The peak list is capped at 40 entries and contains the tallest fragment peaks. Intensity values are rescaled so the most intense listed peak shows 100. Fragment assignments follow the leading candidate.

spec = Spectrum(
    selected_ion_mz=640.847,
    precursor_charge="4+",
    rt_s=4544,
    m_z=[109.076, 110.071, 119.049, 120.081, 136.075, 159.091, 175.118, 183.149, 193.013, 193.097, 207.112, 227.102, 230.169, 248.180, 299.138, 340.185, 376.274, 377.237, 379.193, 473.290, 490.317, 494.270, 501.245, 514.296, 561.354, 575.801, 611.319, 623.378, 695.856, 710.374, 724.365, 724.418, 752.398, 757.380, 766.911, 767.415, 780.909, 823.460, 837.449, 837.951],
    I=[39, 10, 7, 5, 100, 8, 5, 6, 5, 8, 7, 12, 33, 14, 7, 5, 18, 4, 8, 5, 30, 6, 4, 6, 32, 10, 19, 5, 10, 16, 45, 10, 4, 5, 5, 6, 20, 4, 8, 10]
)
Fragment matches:
- y1+ +K(+229.16), 376.27
- y2+ +N, 490.32
- y3+ +A, 561.35
- y4+ +Y, 724.42
- b5++, 494.27
- b6++ +Y, 575.80
- b7++ +A, 611.32
- b9++ +PE, 724.37
- b10++ +L, 780.91
- b11++ +L, 837.45
- y2-NH3+, 473.29
- internal-PE, 227.10
- internal-PEL, 340.19
- imm H, 110.07
- imm F, 120.08
- imm Y, 136.08
- tag ion, 230.17
- b11++ isotope, 837.95
Peptide candidates:
#1 (+229.16)-RH(+57.02)PYFYAPELLYYANK(+229.16) [0.70]

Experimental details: Species: Mus musculus. The sample: material: CD4+ T cell blasts; extract: streptavidin affinity purification; mixed: p110δ-AviTag vs control pull-down, unstimulated vs TCR-stimulated. The proteins had been digested by trypsin. Fragment spectra were generated by HCD and measured on Q Exactive Plus.